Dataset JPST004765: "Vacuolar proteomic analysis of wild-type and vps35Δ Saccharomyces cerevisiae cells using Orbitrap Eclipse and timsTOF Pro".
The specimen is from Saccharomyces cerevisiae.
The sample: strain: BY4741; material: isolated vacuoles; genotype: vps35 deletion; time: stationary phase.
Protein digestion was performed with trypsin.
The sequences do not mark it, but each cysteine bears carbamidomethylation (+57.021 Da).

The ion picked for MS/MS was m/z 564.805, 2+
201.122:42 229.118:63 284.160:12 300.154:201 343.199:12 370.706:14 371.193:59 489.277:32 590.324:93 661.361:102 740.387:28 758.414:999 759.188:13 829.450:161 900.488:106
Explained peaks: y_7 at 758.414, b_5 2+ at 300.154, internal DL at 229.118, b_3 at 371.193, internal DL-CO at 201.122, y_7-H2O at 740.387, y_7-H2O 2+ at 370.706, a_3 at 343.199
Sequences that fit:
#1 RDVDLVNAAR (about even, 40%)
Neutral mass: 1127.595 Da